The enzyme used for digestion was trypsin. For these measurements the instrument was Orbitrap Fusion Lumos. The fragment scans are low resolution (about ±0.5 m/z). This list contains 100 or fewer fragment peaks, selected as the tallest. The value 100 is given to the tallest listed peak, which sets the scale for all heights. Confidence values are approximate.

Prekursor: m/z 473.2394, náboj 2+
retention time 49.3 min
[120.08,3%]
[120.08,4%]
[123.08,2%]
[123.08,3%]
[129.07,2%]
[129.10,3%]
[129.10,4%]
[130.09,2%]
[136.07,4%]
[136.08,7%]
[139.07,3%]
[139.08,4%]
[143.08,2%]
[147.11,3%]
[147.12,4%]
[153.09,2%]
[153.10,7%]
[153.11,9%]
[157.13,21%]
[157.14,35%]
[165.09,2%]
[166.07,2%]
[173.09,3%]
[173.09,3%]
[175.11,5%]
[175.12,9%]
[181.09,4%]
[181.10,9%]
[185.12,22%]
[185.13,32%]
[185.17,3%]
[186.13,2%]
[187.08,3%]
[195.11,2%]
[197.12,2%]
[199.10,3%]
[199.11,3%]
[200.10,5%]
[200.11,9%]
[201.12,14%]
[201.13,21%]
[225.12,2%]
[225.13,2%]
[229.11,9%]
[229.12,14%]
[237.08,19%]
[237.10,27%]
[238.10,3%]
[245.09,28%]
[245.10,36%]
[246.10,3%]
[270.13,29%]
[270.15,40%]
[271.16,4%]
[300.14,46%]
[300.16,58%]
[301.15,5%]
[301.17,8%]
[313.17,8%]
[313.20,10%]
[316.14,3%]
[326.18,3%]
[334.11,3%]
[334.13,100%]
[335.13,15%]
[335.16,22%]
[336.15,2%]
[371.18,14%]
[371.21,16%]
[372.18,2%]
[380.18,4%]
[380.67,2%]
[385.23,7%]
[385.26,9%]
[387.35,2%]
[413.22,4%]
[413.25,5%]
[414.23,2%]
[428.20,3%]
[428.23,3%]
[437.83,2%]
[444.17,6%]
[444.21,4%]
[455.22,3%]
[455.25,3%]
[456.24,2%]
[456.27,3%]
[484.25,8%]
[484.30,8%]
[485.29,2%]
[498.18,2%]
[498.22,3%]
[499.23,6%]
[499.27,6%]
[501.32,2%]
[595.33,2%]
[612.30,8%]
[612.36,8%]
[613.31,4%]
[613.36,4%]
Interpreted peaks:
y2 237.10
y3 334.13
b2 185.13
b3 300.16
b4 413.25
b5 484.30
b6 612.36
y3-H2O 316.14
b6-NH3 595.33
a2 157.14
a4 385.26
b5 isotope 485.29
b6 isotope 613.31
Candidate sequences: {"IADIAQPM[+15.9949]A": "98%"}
Molecular formula: C40H68N10O14S; Calculated monoisotopic mass: 944.4637 Da; Precursor error: +0.6 ppm; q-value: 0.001